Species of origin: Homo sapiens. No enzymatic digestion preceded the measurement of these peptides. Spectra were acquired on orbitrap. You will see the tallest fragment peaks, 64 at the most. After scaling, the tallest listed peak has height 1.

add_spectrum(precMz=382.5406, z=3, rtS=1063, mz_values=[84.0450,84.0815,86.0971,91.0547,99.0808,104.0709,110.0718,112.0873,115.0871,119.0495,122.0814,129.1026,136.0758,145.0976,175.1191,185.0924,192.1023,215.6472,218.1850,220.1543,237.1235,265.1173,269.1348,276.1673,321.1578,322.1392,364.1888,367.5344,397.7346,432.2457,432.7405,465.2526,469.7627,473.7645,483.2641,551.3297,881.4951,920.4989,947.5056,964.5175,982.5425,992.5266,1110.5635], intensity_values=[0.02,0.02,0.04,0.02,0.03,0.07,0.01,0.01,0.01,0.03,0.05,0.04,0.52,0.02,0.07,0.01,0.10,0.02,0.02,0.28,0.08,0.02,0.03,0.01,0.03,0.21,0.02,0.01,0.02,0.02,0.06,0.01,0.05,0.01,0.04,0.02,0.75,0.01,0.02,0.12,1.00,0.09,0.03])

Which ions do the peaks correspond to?
K-NH3 immonium 84.0815, R-NH3 immonium 112.0873, Y immonium 136.0758, y_1 175.1191, a_2 237.1235, b_2 265.1173, y_2 276.1673, y_6²⁺ 397.7346, y_7-H2O²⁺ 432.2457, y_7-NH3²⁺ 432.7405, y_8-NH3²⁺ 483.2641, y_4 551.3297, y_7 881.4951, y_8 982.5425

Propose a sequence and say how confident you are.
YTSSRFKTR (0.99)